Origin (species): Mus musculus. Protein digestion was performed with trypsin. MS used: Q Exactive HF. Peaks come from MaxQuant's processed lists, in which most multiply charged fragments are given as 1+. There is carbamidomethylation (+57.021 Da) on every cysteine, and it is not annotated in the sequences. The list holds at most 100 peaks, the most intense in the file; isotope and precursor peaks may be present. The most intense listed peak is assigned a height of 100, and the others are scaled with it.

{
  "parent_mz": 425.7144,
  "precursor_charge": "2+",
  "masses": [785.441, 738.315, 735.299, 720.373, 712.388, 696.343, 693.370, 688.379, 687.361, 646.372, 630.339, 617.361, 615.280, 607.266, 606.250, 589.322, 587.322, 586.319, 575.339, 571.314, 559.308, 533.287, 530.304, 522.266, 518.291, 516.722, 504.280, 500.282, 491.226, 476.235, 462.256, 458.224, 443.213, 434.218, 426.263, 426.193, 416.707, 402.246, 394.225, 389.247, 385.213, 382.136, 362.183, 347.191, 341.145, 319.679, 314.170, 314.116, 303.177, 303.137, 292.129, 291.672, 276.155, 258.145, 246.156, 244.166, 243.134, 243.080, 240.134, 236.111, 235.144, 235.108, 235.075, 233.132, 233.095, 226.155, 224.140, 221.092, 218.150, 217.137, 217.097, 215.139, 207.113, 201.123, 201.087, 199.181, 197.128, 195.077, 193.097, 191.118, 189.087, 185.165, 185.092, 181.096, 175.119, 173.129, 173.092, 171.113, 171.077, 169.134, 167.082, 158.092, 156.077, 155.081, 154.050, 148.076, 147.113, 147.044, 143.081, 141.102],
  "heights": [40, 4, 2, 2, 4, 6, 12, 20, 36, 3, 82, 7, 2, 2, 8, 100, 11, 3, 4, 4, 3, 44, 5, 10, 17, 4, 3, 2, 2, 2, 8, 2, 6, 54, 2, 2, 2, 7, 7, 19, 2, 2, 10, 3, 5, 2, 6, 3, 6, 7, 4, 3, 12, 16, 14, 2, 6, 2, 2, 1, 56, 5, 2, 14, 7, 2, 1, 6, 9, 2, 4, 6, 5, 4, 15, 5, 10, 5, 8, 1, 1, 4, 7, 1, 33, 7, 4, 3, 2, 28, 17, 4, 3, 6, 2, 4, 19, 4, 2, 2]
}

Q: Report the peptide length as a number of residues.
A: Number of residues: 7.

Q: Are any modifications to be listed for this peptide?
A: No.

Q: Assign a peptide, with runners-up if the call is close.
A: YGPVMQR - 0.99

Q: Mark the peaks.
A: {"158.092": "y1-NH3", "175.119": "y1", "193.097": "a2", "221.092": "b2", "303.177": "y2", "416.707": "precursor-H2O++", "434.218": "y3", "533.287": "y4", "630.339": "y5", "687.361": "y6"}

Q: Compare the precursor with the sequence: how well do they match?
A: The calculated m/z comes out at 425.7156, for an error of -2.9 ppm.